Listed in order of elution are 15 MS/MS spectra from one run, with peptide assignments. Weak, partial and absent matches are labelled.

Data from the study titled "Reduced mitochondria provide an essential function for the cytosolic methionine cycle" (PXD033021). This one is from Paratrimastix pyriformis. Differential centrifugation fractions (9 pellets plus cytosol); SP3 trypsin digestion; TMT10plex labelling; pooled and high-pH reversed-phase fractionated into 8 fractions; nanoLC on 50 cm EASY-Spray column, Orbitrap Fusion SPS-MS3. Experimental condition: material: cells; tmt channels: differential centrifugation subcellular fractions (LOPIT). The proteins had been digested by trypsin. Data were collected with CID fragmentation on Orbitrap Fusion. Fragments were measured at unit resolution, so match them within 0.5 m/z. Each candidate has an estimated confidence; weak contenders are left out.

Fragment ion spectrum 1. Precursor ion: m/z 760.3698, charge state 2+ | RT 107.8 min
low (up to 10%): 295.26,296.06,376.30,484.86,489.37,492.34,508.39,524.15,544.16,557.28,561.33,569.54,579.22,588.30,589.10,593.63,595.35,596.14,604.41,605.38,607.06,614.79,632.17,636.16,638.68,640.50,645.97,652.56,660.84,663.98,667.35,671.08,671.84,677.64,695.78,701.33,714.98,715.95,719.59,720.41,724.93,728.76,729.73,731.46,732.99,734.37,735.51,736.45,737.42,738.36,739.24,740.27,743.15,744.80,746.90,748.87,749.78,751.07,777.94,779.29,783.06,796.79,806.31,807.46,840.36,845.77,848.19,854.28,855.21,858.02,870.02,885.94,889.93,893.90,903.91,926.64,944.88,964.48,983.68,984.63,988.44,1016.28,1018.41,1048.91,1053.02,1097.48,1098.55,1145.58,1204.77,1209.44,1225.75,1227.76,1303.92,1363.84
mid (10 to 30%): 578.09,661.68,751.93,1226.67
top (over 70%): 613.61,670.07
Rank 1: [+229.1629]-YMASTAENGALY
Match confidence: moderate
Explained peaks: y2 at 295.26, b3 at 595.35, y7-17 at 720.41, y7 at 737.42, b7 at 983.68, b7+i at 984.63, b8 at 1097.48, b10 at 1225.75

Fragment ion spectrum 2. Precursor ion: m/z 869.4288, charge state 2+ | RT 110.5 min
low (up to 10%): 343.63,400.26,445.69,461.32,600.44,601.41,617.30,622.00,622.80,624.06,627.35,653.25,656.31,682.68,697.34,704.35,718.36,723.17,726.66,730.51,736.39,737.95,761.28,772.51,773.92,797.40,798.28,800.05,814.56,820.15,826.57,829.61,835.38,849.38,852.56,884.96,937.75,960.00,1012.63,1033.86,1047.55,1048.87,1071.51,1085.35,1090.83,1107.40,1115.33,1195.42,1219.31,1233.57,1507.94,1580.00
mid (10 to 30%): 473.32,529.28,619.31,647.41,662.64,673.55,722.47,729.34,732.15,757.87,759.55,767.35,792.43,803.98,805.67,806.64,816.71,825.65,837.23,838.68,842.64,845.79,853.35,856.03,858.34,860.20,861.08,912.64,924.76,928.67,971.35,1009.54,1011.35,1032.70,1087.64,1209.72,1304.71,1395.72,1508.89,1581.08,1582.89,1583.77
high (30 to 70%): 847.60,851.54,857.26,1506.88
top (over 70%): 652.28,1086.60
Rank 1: [+229.1629]-LGEAQ[+0.9840]IEDFASDGR
Match confidence: very strong
Chemical formula: C71[13C]4H117N18[15N]O28 | Share of listed intensity explained: 35%
Explained peaks: b2 at 400.26, b3 at 529.28, b4 at 600.44, y6 at 652.28, y6+i at 653.25, b5 at 729.34, b5+i at 730.51, y7 at 767.35, a6 at 814.56, b6-17 at 825.65, b6 at 842.64, y9 at 1009.54, b8 at 1086.60, b8+i at 1087.64, y11 at 1209.72, b9 at 1233.57, b10 at 1304.71, y13 at 1395.72, b12 at 1506.88, b12+i at 1507.94

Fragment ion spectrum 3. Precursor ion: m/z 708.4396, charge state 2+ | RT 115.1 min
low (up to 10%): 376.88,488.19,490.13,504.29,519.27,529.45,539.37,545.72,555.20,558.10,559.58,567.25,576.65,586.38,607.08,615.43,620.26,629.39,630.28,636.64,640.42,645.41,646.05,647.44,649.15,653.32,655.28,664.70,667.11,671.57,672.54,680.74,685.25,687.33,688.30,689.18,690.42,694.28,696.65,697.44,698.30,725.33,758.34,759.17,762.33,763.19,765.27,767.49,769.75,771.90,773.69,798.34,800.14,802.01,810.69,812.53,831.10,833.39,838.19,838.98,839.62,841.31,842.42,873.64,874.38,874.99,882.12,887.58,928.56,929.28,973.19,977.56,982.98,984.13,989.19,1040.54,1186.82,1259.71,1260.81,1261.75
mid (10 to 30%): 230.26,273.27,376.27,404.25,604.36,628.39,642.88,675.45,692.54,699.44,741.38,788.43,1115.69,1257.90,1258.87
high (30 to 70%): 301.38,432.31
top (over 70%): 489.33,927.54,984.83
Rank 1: [+229.1629]-AMPVIADLK[+229.1629]
Match confidence: very strong
Chemical formula: C59[13C]8H116N12[15N]2O16S | Share of listed intensity explained: 58%
Explained peaks: a1 at 273.27, b1 at 301.38, y1 at 376.27, a2 at 404.25, b2 at 432.31, y2 at 489.33, b3 at 529.45, y3-18 at 586.38, y3 at 604.36, b4 at 628.39, b4+i at 629.39, y4 at 675.45, precursor-18(2+) at 699.44, b5 at 741.38, y5 at 788.43, b6 at 812.53, y6 at 887.58, b7 at 927.54, b7+i at 928.56, y7 at 984.83, b8 at 1040.54, y8 at 1115.69

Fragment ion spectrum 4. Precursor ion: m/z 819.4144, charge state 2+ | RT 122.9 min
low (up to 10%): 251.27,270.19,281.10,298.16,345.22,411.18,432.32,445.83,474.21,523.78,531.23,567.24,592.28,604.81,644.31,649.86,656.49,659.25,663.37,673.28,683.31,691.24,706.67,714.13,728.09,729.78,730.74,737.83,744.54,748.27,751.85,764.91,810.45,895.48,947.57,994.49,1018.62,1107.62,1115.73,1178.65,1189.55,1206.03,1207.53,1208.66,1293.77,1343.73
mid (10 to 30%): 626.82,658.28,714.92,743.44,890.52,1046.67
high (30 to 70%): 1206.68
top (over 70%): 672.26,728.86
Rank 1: [+229.1629]-DGELVFGVC[+57.0215]HIY
Match confidence: very strong
Chemical formula: C72[13C]4H113N16[15N]O21S | Share of listed intensity explained: 71%
Explained peaks: b1 at 345.22, y3 at 432.32, b3 at 531.23, y4 at 592.28, b4 at 644.31, b10(2+) at 672.26, b11(2+) at 728.86, b5 at 743.44, b5+i at 744.54, y6 at 748.27, precursor-18(2+) at 810.45, b6 at 890.52, y7 at 895.48, b7 at 947.57, a8 at 1018.62, b8 at 1046.67, b9 at 1206.68, b9+i at 1207.53, y11 at 1293.77, b10 at 1343.73

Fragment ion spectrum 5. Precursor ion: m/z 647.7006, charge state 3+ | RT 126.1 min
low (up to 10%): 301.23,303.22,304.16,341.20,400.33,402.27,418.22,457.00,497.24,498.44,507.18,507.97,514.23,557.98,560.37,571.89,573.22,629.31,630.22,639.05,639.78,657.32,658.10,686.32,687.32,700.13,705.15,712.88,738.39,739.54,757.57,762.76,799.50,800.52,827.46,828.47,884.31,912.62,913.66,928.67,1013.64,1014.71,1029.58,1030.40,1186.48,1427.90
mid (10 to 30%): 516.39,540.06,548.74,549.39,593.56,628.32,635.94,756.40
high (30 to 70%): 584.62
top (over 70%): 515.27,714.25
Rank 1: [+229.1629]-EVDIIITTAQIPNQ[+0.9840]R
Match confidence: weak
Also possible: [+229.1629]-EVDIIITTAQIPN[+0.9840]QR [weak]
Localization is not certain.
Explained peaks (best match): y4 at 515.27, y4+i at 516.39, b8-18(2+) at 548.74, b8(2+) at 557.98, b9-18(2+) at 584.62, b9(2+) at 593.56, y5 at 628.32, y5+i at 629.31, b10(2+) at 657.32, b4 at 686.32, b4+i at 687.32, b11(2+) at 714.25, y6 at 756.40, y6+i at 757.57, b12(2+) at 762.76, b5 at 799.50, b5+i at 800.52, y7 at 827.46, y7+i at 828.47, b6 at 912.62, b6+i at 913.66, y8 at 928.67, b7 at 1013.64, y9 at 1029.58, y9+i at 1030.40

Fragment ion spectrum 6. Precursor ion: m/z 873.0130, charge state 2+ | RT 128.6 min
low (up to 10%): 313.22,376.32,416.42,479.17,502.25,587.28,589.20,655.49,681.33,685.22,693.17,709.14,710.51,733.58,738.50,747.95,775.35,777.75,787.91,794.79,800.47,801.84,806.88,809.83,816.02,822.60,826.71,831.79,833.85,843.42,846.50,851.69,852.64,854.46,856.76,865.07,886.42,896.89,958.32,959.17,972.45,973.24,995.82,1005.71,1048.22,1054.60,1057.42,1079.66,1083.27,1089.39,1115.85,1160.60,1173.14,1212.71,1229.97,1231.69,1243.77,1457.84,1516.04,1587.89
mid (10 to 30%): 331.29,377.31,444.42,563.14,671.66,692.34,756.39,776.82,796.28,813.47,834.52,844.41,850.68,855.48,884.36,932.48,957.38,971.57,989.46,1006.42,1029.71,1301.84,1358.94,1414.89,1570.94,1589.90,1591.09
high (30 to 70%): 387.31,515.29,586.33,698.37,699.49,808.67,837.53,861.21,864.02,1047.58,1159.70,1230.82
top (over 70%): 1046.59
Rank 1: [+229.1629]-TLAAIGGAYPVDVLR
Match confidence: very strong
Chemical formula: C77[13C]4H134N19[15N]O22 | Share of listed intensity explained: 55%
Explained peaks: b1 at 331.29, y3 at 387.31, a2 at 416.42, b2 at 444.42, y4 at 502.25, b3 at 515.29, b4 at 586.33, b4+i at 587.28, y6 at 698.37, b5 at 699.49, b6-18 at 738.50, b6 at 756.39, b7 at 813.47, y7-18 at 843.42, y7-17 at 844.41, y7 at 861.21, precursor-18(2+) at 864.02, b8 at 884.36, y8 at 932.48, y9-18 at 971.57, y9 at 989.46, b9-18 or y10-17 at 1029.71, y10 at 1046.59, y11 at 1159.70, y11+i at 1160.60, y12-18 at 1212.71, y12 at 1230.82, y12+i at 1231.69, b11 at 1243.77, y13 at 1301.84, b12 at 1358.94, y14 at 1414.89, b13 at 1457.84, b14 at 1570.94

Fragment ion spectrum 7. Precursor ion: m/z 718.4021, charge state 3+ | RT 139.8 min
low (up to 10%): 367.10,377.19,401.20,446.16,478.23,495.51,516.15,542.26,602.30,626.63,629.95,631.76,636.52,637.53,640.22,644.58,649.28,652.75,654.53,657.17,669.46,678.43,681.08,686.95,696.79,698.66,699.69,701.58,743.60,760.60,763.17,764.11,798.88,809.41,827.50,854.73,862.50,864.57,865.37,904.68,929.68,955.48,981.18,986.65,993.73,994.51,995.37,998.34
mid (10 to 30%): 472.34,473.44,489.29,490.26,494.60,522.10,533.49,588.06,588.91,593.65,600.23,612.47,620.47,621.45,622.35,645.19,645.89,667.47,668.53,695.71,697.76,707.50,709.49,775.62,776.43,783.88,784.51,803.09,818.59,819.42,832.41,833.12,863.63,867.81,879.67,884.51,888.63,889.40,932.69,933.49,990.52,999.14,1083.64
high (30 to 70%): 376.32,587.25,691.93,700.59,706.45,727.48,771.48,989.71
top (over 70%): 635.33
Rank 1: [+229.1629]-Q[+0.9840]LQLNQQWLALDPTVR
Match confidence: moderate
Also possible: [+229.1629]-QLQ[+0.9840]LNQQWLALDPTVR [very weak]
Localization is not certain.
Explained peaks (best match): y4 or b2 at 472.34, y5 at 587.25, y5+i at 588.06, b8(2+) at 635.33, b9(2+) at 691.93, y6 at 700.59, y6+i at 701.58, b10(2+) at 727.48, y7 at 771.48, b5-18 at 809.41, b5 at 827.50, y8 at 884.51, b6 at 955.48, b7 at 1083.64

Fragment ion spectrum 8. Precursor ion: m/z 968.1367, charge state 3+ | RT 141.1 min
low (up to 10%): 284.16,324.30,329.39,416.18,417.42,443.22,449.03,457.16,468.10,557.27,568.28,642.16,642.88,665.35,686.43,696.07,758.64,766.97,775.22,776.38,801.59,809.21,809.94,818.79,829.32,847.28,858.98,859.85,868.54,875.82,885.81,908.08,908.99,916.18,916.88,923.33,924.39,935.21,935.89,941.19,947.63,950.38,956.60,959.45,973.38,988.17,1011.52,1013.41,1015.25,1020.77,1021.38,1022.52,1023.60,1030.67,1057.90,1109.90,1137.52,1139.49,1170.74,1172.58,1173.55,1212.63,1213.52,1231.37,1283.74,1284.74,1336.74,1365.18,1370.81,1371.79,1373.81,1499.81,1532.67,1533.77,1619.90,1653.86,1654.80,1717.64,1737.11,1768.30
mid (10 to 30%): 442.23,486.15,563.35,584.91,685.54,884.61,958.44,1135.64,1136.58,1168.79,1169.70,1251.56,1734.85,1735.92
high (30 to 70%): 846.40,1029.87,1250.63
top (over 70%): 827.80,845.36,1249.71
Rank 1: [+229.1629]-VSFPDC[+57.0215]SLNPGQ[+0.9840]SDPLIC[+57.0215]QDPLGR
Match confidence: strong
Chemical formula: C121[13C]4H197N32[15N]O42S2 | Share of listed intensity explained: 69%
Explained peaks: b1 at 329.39, y4 at 442.23, y4+i at 443.22, y5 at 557.27, b3 at 563.35, y10(2+) at 584.91, y6 at 685.54, y6+i at 686.43, b12(2+) at 766.97, y15-18(2+) or y15-17(2+) at 818.79, y15(2+) at 827.80, y7 at 845.36, y7+i at 846.40, b14-18(2+) at 858.98, y16(2+) at 884.61, y17(2+) at 941.19, y8 at 958.44, y8+i at 959.45, b7 at 1022.52, b7+i at 1023.60, b17(2+) at 1029.87, b8 at 1135.64, b8+i at 1136.58, y10 at 1168.79, y10+i at 1169.70, b9 at 1249.71, b9+i at 1250.63, y11 at 1283.74, y12 at 1370.81, y13 at 1499.81, b12 at 1532.67, b13 at 1619.90, y15 at 1653.86, y15+i at 1654.80, b14 at 1734.85, b14+i at 1735.92

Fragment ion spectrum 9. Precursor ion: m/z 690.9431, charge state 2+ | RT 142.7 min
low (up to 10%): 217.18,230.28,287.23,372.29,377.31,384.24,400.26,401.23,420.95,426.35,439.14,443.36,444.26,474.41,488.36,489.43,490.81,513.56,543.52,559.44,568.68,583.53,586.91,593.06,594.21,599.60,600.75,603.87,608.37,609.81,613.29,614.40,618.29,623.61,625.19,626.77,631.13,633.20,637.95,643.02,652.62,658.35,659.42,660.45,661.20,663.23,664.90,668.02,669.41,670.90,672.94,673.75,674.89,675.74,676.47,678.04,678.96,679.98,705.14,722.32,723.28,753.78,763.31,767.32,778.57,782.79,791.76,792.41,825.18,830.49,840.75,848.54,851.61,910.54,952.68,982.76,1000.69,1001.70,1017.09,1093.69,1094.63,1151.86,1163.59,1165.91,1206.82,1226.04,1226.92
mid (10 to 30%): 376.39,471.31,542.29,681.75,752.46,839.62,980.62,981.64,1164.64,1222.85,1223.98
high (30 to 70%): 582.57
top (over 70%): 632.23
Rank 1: [+229.1629]-GLAAPLVELLR
Match confidence: very strong
Chemical formula: C61[13C]4H114N15[15N]O16 | Share of listed intensity explained: 32%
Explained peaks: b1 at 287.23, a2 at 372.29, b2 at 400.26, y3 at 401.23, b3 at 471.31, b4 at 542.29, precursor-18(2+) at 681.75, b6 at 752.46, y7 at 839.62, y7+i at 840.75, b7 at 851.61, y8 at 910.54, b8 at 980.62, y9 at 981.64, y9+i at 982.76, b9 at 1093.69, b10 at 1206.82

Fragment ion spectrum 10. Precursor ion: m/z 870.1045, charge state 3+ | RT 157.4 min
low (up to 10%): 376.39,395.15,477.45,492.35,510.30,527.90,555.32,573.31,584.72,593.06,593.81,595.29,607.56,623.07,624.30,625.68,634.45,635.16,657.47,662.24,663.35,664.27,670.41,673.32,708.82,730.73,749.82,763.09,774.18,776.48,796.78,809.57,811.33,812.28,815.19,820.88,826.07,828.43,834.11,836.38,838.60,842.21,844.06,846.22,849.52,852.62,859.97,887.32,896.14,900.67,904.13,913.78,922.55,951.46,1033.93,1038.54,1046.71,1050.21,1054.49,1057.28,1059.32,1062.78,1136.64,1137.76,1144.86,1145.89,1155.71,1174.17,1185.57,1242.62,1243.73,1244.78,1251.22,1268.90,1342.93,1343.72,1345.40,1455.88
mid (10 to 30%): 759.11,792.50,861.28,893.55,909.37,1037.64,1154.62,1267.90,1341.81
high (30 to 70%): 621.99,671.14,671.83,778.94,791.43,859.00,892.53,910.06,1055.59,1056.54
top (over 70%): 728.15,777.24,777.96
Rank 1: [+229.1629]-YVDGFQDMGVLVYTPAIDGYR
Match confidence: very strong
Chemical formula: C117[13C]4H179N26[15N]O35S | Share of listed intensity explained: 51%
Explained peaks: b2 at 492.35, y4 at 510.30, b9(2+) at 621.99, y11(2+) at 634.45, b10(2+) at 671.14, b11(2+) at 728.15, y7 at 791.43, y7+i at 792.50, b13(2+) at 859.00, y8 at 892.53, y8+i at 893.55, b14(2+) at 909.37, b6-17 at 922.55, b7-17 or y9-18 at 1037.64, b7 at 1054.49, y9 at 1055.59, y9+i at 1056.54, y10 at 1154.62, y10+i at 1155.71, b8 at 1185.57, b9 at 1242.62, y11 at 1267.90, y11+i at 1268.90, b10 at 1341.81, b10+i at 1342.93

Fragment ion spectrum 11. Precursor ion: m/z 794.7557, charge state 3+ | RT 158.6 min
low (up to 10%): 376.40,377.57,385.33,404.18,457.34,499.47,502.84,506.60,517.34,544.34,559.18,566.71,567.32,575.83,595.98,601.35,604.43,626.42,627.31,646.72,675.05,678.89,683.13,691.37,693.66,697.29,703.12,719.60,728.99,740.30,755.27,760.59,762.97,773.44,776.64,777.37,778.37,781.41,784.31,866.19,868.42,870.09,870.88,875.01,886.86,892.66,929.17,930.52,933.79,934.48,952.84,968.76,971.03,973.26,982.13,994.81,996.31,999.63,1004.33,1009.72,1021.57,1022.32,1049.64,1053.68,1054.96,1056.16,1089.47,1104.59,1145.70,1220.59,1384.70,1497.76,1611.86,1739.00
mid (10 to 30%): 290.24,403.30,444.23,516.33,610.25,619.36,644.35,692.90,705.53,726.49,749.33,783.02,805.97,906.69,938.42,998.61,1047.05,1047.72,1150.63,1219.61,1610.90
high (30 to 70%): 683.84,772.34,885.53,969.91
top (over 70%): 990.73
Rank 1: [+229.1629]-AGVSFNTDESFLIQQLIDR
Match confidence: very strong
Chemical formula: C103[13C]4H169N26[15N]O34 | Share of listed intensity explained: 63%
Explained peaks: y2 at 290.24, y3-18 at 385.33, y3 at 403.30, y3+i at 404.18, b3 at 457.34, y4 at 516.33, y4+i at 517.34, b4 at 544.34, b9(2+) at 575.83, b10-18(2+) at 610.25, b10(2+) at 619.36, y5-18 at 626.42, y5 at 644.35, b11-18(2+) at 683.84, b5 at 691.37, b11(2+) at 692.90, b12-18(2+) at 740.30, b12(2+) at 749.33, y6 at 772.34, y6+i at 773.44, a6 at 777.37, b13(2+) at 805.97, b14(2+) at 870.09, y7 at 885.53, b7 at 906.69, b15(2+) at 933.79, b16(2+) at 990.73, y8 at 998.61, y8+i at 999.63, b8 at 1021.57, b17(2+) at 1047.05, b18(2+) at 1104.59, y9 at 1145.70, b9 at 1150.63, b10-18 at 1219.61, b11 at 1384.70, b12 at 1497.76, b13 at 1610.90, b13+i at 1611.86, b14 at 1739.00

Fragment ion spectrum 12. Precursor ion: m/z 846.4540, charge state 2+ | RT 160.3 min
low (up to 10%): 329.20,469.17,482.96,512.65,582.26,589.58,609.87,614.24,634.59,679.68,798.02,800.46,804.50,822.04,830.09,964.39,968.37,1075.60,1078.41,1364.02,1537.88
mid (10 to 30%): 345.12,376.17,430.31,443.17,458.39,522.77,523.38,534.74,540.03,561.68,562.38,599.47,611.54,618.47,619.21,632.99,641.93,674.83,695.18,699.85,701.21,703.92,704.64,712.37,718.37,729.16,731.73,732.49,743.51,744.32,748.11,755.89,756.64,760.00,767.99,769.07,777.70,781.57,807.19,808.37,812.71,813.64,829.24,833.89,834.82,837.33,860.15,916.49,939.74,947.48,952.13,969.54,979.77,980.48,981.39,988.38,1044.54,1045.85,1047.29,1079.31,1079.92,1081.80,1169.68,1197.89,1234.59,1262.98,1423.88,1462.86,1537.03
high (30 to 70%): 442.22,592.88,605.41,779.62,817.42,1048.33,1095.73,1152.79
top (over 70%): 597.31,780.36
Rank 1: [+229.1629]-DLFVLYN[+0.9840]GFFAR
Match confidence: very strong
Chemical formula: C80[13C]4H119N16[15N]O20 | Share of listed intensity explained: 24%
Explained peaks: b1 at 345.12, a2 at 430.31, b2 at 458.39, y5 at 597.31, b3 at 605.41, b4 at 704.64, y6 at 712.37, b5 at 817.42, b6 at 980.48, b6+i at 981.39, y8 at 988.38, b7 at 1095.73, b8 at 1152.79, y10 at 1234.59

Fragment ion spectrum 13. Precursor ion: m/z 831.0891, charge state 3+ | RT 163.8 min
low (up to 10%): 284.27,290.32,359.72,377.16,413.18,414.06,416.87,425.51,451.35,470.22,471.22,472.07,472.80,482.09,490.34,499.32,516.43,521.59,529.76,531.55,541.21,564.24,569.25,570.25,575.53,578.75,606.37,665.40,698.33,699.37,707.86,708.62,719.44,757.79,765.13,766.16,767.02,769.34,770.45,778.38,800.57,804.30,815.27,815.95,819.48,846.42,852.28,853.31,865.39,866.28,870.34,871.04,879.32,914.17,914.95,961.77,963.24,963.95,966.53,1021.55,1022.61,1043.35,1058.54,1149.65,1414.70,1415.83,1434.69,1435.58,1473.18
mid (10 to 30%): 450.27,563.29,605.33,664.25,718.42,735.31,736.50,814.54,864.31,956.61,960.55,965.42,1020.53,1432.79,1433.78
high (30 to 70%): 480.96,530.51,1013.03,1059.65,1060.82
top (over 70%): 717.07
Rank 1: [+229.1629]-FIDLNQVPWEGVEATLC[+57.0215]DR
Match confidence: very strong
Chemical formula: C108[13C]4H172N27[15N]O34S | Share of listed intensity explained: 78%
Explained peaks: y3 at 450.27, y3+i at 451.35, b6(2+) at 480.96, b2 at 490.34, b7(2+) at 530.51, y4 at 563.29, y4+i at 564.24, b3 at 605.33, b3+i at 606.37, y5 at 664.25, y5+i at 665.40, y12-18(2+) at 707.86, y12(2+) at 717.07, b4 at 718.42, b4+i at 719.44, y6 at 735.31, b10(2+) at 736.50, b11(2+) at 765.13, b12(2+) or b5-18 at 814.54, y7-18 at 846.42, y7 at 864.31, y7+i at 865.39, b6 at 960.55, b15(2+) at 965.42, b16-18(2+) at 1013.03, y9 at 1020.53, b7 at 1059.65, b7+i at 1060.82, y10 at 1149.65, y12-18 at 1414.70, y12 at 1432.79, y12+i at 1433.78

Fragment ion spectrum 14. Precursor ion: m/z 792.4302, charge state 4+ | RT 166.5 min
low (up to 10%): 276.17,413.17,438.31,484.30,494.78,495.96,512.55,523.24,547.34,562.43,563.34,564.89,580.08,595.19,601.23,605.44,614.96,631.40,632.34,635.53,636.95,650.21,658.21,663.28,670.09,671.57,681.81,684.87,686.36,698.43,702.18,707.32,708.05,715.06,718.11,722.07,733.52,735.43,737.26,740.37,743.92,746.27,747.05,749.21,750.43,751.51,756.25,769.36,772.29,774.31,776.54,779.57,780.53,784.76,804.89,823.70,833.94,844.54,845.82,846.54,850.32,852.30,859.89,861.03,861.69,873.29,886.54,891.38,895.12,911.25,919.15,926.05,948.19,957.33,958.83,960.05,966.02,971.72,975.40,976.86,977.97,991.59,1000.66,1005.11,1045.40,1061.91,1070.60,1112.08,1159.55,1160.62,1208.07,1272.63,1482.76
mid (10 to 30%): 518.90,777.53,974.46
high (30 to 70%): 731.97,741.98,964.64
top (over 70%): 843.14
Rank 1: [+229.1629]-K[+229.1629]TVQELAANSAIPIINALDDFAHPC[+57.0215]
Match confidence: very strong
Chemical formula: C135[13C]8H230N34[15N]2O42S | Share of listed intensity explained: 46%
Explained peaks: y2 at 276.17, y3 at 413.17, y4 at 484.30, b7(2+) at 614.96, y5 at 631.40, y13(2+) at 741.98, y6 at 746.27, b11-18(2+) at 777.53, b12(2+) at 843.14, b14(2+) at 948.19, b23(3+) at 964.64, y8 at 974.46, y8+i at 975.40, y10 at 1159.55, y10+i at 1160.62, y13 at 1482.76

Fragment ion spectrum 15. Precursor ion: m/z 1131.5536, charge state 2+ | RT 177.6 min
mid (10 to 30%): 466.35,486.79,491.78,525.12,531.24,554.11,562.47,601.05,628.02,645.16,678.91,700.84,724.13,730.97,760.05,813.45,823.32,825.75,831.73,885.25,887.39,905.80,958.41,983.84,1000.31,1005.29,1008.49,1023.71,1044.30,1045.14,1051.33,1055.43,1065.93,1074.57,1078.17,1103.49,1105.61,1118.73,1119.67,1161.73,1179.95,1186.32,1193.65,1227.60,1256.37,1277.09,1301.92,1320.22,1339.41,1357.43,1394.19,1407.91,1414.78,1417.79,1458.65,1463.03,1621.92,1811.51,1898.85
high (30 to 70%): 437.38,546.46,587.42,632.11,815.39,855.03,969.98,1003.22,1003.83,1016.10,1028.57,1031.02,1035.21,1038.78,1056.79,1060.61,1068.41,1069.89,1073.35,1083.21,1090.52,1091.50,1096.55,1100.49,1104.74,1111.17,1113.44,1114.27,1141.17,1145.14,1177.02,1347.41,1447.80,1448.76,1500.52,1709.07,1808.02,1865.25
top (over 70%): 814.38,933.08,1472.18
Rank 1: [+229.1629]-IEDVQGTTC[+57.0215]LTNFVGMTF
Match confidence: moderate
Explained peaks: y5 at 554.11, b3 at 587.42, b5 at 814.38, b11 at 1447.80, y13 at 1448.76, b13 at 1709.07, b14 at 1808.02